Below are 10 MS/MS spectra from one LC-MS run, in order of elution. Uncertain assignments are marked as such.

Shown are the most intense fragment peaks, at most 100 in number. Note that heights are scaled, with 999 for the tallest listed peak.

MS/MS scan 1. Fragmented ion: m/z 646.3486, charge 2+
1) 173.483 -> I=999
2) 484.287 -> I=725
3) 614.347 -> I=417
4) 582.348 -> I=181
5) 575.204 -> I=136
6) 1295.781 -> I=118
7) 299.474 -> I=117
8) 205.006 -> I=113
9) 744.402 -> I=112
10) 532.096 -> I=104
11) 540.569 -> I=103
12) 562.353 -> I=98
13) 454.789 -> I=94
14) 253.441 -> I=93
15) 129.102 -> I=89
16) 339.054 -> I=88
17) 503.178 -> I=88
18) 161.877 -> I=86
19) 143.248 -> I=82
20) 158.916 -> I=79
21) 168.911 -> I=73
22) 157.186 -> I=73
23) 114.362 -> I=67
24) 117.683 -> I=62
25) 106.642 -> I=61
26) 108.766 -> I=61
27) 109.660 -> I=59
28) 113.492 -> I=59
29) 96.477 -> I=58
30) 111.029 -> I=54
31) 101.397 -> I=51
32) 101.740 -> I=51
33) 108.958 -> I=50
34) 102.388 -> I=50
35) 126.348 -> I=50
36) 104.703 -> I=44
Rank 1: unknown

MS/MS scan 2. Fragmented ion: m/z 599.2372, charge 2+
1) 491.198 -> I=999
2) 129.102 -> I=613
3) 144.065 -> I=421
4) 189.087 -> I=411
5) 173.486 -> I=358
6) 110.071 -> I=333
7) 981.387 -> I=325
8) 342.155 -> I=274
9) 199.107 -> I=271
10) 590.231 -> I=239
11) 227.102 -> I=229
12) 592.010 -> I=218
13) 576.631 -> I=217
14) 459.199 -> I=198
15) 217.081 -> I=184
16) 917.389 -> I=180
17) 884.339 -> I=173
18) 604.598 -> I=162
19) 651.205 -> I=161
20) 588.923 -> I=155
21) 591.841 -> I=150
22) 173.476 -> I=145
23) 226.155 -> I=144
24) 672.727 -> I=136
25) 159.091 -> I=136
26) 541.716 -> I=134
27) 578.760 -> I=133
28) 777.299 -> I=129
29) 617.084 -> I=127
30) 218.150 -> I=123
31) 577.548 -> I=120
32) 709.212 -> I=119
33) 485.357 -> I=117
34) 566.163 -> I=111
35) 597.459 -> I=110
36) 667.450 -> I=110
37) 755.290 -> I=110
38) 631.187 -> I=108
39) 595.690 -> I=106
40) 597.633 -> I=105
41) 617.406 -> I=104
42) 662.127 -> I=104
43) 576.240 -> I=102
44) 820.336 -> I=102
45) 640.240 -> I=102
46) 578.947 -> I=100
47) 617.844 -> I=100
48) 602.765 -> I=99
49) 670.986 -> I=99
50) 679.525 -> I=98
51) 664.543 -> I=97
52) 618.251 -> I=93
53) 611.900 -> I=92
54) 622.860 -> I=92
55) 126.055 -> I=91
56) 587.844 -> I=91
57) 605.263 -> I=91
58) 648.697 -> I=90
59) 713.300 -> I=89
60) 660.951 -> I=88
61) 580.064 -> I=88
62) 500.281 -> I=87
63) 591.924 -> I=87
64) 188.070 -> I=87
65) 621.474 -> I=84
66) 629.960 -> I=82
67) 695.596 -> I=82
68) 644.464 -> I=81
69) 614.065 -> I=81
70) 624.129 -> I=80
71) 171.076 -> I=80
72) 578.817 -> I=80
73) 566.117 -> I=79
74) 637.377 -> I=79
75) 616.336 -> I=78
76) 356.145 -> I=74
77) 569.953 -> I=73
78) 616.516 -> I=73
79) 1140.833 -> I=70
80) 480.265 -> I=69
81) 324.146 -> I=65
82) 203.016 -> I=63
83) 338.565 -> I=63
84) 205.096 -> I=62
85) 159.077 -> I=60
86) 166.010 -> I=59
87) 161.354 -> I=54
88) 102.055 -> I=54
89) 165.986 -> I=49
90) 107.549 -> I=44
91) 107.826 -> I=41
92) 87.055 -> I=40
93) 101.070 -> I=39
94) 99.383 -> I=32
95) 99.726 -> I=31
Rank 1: DTPEEM(+15.99)HHW, probability 0.95
Fragment ions: 205.096: y1; 342.155: y2; 755.290: y5; 884.339: y6; 981.387: y7; 491.198: y7²⁺; 541.716: y8²⁺; 217.081: b2; 324.146: y2-H2O; 820.336: y6-CH4SO; 917.389: y7-CH4SO; 459.199: y7-CH4SO²⁺; 189.087: a2; 590.231: p-H2O²⁺; 356.145: int(PEE); 640.240: int(PEEM(+15.99)H); 777.299: int(PEEM(+15.99)HH); 102.055: immonium E; 110.071: immonium H; 159.091: immonium W

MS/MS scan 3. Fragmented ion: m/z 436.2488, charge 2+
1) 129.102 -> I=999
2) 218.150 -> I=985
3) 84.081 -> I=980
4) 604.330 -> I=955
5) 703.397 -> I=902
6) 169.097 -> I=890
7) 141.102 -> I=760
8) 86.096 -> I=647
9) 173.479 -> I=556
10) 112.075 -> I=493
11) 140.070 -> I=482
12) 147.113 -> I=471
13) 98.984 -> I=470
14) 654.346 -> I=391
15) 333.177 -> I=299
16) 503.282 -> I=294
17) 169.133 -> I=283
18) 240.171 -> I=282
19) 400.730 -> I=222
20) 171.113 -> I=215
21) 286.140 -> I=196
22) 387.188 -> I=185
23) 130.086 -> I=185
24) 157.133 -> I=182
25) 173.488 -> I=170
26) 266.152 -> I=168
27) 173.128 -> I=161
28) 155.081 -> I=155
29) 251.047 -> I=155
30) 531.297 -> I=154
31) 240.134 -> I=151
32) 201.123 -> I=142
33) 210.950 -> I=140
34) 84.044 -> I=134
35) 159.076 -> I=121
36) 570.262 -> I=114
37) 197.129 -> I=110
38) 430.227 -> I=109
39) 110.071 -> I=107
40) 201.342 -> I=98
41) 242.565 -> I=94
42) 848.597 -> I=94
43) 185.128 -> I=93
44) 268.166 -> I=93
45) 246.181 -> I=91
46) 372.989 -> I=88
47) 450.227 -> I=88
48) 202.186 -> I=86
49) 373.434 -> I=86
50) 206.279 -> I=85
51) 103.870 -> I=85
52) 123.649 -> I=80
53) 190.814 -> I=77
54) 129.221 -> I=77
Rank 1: no confident match

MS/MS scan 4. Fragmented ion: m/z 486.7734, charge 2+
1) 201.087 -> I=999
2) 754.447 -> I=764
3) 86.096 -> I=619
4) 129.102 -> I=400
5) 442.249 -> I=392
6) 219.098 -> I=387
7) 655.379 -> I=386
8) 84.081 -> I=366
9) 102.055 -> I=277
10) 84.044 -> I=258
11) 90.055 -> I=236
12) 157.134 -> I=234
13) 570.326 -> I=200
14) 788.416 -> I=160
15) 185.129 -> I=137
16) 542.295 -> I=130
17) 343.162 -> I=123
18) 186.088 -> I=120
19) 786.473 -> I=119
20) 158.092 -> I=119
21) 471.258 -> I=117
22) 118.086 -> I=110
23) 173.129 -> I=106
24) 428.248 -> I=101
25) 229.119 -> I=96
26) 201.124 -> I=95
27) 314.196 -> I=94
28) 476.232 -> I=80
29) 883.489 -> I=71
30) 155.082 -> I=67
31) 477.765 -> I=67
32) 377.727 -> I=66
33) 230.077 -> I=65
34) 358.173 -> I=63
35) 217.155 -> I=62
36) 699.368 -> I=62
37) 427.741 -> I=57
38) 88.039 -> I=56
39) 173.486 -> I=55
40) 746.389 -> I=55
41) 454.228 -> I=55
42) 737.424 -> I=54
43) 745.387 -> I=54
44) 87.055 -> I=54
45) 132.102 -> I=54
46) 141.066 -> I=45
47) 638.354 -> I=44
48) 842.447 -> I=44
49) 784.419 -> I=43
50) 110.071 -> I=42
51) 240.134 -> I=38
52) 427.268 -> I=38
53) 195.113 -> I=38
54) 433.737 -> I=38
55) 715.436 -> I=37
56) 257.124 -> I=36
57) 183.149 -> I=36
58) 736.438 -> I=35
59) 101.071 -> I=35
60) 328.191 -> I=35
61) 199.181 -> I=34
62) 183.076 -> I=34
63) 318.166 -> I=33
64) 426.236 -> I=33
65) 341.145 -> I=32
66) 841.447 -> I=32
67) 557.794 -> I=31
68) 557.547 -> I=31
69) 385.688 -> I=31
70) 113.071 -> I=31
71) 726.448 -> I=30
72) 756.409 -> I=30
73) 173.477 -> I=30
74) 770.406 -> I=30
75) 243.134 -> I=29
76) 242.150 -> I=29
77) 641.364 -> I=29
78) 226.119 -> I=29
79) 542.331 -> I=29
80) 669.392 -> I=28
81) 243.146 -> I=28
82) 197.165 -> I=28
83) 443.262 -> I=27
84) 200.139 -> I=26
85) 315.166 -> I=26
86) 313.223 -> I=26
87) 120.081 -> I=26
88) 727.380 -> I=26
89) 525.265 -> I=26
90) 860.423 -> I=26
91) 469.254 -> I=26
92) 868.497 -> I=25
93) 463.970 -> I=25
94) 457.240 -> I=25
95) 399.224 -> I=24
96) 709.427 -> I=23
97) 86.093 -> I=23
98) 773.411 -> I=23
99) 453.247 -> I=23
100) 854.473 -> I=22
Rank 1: ALKNDLVEA, probability 0.98
Fragment ions: 90.055: y1; 219.098: y2; 318.166: y3; 788.416: y7; 185.129: b2; 313.223: b3; 427.268: b4; 542.295: b5; 655.379: b6; 328.191: b6²⁺; 754.447: b7; 377.727: b7²⁺; 883.489: b8; 442.249: b8²⁺; 201.087: y2-H2O; 770.406: y7-H2O; 525.265: b5-NH3; 638.354: b6-NH3; 736.438: b7-H2O; 737.424: b7-NH3; 433.737: b8-NH3²⁺; 157.134: a2; 726.448: a7; 477.765: p-H2O²⁺; 201.124: int(DL-CO); 229.119: int(DL); 230.077: int(ND); 243.146: int(KN); 343.162: int(NDL); 358.173: int(KND); 471.258: int(LKND); 84.044: immonium E-H2O; 84.081: immonium K-NH3; 86.096: immonium L/I; 87.055: immonium N; 88.039: immonium D; 102.055: immonium E
Another precursor seems to contribute: NAAEKLQVV, 2+, precursor 486.28. Ions: 118.086: y1; 186.088: b2; 217.155: y2; 257.124: b3; 715.436: y6; 786.473: y7; 854.473: b8

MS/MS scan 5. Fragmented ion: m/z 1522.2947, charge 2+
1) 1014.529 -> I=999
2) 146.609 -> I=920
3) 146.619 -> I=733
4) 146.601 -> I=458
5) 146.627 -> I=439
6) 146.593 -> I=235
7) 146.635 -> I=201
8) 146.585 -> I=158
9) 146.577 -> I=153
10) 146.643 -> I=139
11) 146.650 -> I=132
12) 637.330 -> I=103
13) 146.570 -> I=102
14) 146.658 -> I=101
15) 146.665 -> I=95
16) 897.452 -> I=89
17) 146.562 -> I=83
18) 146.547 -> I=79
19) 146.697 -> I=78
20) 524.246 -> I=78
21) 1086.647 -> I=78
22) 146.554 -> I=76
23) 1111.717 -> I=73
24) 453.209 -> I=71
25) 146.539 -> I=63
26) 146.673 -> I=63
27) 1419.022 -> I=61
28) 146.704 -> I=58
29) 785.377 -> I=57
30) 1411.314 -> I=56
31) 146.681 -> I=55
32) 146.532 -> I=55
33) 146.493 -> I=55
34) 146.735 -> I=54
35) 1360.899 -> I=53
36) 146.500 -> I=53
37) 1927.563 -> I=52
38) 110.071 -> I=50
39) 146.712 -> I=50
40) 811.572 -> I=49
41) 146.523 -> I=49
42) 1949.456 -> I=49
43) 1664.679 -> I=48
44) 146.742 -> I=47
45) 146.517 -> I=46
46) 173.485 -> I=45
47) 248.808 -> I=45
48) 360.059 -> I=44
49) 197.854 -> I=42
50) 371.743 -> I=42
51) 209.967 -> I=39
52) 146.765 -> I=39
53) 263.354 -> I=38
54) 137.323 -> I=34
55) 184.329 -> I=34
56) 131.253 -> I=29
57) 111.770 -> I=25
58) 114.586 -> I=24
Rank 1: no peptide assigned

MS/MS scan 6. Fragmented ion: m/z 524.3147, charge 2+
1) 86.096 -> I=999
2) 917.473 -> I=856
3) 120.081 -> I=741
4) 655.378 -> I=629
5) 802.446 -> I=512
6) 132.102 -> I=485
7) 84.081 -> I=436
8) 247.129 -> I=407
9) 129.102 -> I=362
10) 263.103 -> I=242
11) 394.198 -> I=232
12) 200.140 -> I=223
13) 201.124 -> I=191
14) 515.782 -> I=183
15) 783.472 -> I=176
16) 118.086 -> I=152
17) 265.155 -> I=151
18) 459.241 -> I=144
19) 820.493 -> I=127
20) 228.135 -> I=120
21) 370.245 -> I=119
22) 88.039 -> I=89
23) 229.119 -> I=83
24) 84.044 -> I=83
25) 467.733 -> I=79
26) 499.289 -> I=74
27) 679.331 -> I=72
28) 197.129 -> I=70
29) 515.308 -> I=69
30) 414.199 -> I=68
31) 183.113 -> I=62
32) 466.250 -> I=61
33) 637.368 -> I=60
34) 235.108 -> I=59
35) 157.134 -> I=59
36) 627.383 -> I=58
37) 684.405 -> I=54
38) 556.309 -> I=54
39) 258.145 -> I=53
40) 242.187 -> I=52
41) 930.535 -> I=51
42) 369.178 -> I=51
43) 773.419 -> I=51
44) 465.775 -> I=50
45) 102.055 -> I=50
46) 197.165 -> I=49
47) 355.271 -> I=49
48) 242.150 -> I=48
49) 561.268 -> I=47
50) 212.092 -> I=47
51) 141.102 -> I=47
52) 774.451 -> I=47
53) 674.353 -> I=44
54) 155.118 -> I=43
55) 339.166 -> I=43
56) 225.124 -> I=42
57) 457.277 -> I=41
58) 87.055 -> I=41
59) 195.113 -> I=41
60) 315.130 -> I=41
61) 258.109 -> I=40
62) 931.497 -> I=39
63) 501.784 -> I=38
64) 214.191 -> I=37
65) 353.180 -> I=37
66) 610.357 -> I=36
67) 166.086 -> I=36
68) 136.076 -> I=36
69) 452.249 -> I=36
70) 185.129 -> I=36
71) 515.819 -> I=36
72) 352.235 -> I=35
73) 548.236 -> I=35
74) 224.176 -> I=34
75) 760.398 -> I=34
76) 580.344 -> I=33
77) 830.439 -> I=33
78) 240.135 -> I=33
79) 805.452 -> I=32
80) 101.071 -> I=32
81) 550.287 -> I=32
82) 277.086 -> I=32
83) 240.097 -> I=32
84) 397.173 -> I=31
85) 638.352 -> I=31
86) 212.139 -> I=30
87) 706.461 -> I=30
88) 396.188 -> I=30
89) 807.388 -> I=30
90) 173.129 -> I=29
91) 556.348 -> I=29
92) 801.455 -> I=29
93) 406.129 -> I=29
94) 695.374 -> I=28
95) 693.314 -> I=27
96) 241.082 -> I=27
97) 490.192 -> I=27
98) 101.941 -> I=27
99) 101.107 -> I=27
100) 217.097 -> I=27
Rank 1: no reliable match
Some peaks fit a peptide that may have been co-isolated: KIQEGVFDI, 2+, precursor 524.79. Ions: 132.102: y1; 242.187: b2; 247.129: y2; 370.245: b3; 394.198: y3; 499.289: b4; 550.287: y5; 556.309: b5; 655.378: b6; 679.331: y6; 802.446: b7; 807.388: y7; 917.473: b8

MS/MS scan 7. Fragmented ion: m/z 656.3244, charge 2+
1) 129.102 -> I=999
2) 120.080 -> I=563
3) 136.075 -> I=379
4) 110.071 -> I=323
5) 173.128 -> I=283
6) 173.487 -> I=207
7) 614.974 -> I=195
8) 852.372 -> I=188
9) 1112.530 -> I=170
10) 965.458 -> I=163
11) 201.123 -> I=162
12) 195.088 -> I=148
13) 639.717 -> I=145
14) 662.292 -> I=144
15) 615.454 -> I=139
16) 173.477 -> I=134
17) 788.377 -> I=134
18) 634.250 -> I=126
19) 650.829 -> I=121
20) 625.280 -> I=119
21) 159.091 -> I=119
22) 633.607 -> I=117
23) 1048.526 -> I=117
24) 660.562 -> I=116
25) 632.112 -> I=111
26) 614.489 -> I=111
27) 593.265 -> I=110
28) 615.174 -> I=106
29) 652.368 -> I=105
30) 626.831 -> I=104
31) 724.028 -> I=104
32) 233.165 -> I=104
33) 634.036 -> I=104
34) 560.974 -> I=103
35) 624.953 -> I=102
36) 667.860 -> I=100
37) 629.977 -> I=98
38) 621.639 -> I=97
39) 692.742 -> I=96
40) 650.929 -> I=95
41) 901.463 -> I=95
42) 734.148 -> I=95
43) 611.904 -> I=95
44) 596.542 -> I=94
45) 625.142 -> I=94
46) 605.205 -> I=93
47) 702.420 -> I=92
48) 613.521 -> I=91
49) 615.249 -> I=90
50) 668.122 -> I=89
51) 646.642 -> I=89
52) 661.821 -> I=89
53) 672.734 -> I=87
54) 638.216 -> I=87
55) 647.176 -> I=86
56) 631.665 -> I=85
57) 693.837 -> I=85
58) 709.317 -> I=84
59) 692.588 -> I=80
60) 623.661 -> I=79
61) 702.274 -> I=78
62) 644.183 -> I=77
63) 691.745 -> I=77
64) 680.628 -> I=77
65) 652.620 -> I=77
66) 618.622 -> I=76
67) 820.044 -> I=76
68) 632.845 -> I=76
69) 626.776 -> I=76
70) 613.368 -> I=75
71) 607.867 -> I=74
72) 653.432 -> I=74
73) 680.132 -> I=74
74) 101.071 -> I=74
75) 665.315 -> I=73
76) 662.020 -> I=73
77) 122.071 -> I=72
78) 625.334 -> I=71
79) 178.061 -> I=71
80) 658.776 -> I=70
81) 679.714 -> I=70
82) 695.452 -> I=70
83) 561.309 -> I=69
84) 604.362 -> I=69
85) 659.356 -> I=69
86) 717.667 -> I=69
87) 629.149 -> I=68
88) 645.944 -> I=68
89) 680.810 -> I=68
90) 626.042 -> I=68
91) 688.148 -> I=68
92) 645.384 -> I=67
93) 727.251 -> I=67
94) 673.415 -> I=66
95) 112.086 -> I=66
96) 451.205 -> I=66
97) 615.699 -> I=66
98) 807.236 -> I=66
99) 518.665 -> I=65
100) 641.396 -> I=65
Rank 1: unidentified

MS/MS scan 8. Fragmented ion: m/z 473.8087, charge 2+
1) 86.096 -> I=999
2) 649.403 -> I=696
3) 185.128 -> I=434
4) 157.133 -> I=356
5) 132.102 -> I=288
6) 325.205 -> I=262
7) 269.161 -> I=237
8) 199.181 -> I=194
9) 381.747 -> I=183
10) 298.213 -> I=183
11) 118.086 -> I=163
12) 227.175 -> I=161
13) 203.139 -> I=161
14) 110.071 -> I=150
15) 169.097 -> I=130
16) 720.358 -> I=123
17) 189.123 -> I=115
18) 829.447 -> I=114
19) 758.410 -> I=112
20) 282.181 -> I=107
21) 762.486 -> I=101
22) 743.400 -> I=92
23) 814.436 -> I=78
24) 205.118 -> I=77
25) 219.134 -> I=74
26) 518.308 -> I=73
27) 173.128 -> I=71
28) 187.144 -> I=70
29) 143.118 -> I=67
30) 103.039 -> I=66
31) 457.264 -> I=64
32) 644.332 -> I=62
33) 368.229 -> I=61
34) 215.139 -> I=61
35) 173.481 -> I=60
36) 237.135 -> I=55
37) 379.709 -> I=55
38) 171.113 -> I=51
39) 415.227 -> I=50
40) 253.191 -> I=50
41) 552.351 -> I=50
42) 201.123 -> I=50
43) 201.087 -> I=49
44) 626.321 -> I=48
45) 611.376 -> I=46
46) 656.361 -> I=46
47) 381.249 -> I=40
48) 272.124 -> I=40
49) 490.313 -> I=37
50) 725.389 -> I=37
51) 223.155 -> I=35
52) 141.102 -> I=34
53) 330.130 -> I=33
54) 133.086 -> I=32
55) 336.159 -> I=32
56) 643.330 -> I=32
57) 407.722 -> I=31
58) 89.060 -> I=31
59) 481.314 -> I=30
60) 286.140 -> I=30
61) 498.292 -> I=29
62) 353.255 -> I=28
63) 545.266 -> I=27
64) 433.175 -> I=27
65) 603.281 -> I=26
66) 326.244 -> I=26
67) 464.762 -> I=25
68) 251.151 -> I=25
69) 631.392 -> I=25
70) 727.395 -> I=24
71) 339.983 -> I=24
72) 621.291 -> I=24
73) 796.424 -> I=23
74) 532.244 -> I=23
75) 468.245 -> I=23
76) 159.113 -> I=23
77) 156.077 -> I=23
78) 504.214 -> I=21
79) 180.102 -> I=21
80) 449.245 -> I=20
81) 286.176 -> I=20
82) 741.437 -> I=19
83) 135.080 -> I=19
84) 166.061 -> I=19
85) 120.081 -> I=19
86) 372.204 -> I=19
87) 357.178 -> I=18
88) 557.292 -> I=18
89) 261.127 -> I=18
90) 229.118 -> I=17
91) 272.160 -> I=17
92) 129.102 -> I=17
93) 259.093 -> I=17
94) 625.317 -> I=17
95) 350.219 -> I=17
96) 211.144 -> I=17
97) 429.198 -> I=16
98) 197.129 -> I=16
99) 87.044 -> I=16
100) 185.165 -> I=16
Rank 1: ALPLALVLH, probability 0.98
Fragment ions: 156.077: y1; 269.161: y2; 368.229: y3; 481.314: y4; 552.351: y5; 762.486: y7; 381.747: y7²⁺; 185.128: b2; 282.181: b3; 251.151: y2-H2O; 350.219: y3-H2O; 157.133: a2; 298.213: int(LAL); 86.096: immonium L/I; 110.071: immonium H
Another precursor seems to contribute: LLVGDLM(+15.99)AV, 2+, precursor 473.77. Ions: 118.086: y1; 189.123: y2; 227.175: b2; 326.244: b3; 336.159: y3; 449.245: y4; 498.292: b5; 611.376: b6; 621.291: y6; 720.358: y7; 758.410: b7; 829.447: b8

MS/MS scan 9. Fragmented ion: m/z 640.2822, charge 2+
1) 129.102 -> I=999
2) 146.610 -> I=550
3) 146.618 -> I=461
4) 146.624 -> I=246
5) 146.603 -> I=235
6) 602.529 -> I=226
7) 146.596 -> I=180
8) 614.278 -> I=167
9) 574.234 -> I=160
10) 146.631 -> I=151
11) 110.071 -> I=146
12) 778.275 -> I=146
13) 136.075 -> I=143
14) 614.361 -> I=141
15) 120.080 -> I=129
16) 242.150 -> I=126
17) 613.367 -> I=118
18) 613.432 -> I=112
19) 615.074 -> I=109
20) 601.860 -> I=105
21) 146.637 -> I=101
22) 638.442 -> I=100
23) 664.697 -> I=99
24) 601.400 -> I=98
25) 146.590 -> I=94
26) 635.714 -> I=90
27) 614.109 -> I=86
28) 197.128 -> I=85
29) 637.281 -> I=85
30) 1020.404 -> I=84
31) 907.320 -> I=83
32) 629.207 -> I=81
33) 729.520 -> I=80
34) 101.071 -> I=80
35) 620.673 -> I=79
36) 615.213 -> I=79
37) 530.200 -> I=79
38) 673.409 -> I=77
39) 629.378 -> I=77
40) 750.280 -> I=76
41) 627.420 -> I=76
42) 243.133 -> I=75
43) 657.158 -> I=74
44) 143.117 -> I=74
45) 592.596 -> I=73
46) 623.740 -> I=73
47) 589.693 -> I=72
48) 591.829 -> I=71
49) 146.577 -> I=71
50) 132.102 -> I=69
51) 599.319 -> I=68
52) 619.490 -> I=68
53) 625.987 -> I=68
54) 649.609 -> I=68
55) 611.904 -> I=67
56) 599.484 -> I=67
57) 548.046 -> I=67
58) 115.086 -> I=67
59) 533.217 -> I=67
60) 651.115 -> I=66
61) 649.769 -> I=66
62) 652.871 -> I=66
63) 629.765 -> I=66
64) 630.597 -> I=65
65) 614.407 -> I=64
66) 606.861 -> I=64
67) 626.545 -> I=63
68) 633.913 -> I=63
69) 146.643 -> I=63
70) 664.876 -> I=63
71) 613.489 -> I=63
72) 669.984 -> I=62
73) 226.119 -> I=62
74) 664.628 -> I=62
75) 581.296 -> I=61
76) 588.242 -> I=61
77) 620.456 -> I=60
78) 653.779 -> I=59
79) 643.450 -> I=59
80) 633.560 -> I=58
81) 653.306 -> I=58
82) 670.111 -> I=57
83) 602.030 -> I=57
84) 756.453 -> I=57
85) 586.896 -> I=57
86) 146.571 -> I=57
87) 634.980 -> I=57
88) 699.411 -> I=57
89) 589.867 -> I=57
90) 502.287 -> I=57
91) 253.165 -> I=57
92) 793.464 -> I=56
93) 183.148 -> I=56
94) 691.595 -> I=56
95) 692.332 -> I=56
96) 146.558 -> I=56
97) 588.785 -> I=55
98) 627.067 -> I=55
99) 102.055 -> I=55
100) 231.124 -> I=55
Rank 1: no peptide assigned

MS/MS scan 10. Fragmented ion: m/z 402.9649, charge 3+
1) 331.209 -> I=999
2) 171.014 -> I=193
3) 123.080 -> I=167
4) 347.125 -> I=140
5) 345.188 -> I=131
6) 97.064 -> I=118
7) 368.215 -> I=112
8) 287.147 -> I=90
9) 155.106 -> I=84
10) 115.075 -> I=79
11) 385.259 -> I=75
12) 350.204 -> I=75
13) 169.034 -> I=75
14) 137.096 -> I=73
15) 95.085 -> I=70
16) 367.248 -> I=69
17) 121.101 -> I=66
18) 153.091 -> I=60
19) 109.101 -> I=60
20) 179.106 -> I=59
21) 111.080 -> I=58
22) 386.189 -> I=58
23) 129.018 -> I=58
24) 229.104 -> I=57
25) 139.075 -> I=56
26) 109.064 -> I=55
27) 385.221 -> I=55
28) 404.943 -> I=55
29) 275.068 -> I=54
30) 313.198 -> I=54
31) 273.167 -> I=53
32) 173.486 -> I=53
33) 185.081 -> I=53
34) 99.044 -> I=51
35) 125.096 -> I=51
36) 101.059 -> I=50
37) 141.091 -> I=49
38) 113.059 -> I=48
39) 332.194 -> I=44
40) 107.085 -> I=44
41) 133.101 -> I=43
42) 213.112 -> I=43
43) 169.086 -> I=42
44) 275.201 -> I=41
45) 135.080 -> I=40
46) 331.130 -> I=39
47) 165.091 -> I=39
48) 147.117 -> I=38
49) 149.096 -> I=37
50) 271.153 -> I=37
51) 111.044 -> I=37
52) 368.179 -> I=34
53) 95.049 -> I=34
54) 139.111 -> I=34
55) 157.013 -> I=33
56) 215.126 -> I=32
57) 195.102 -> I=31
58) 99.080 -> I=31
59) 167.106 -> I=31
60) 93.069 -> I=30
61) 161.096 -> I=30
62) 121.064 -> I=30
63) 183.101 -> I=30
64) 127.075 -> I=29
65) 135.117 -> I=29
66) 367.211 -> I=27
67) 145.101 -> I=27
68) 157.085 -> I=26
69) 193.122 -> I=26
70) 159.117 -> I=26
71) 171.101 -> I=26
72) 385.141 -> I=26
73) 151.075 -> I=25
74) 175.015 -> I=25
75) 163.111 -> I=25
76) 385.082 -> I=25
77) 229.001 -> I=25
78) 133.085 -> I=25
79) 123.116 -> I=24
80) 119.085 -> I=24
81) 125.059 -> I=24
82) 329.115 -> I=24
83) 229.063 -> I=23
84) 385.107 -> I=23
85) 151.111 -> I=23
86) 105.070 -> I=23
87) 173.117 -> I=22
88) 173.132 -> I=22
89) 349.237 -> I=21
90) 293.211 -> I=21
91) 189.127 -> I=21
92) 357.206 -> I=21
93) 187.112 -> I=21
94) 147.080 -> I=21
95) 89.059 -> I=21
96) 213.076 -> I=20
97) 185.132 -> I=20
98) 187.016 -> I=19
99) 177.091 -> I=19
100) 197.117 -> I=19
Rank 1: no confident match

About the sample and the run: Derived from Homo sapiens. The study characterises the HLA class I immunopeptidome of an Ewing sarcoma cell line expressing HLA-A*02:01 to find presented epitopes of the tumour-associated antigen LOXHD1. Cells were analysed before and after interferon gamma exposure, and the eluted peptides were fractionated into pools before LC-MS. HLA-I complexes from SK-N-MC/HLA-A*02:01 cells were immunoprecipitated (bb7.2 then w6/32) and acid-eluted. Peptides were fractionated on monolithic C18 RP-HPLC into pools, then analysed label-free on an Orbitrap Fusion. Sample details: run type: fraction series; strain: SK-N-MC expressing HLA-A*02:01; material: cells; health: Ewing sarcoma; treatment: interferon gamma; dose: 100 IU/mL; time: 24 h; extract: HLA class I peptides (bb7.2 immunoprecipitation); fraction: 5. The peptides went into the measurement without being digested by a protease. Instrument = Orbitrap Fusion; fragmentation = HCD.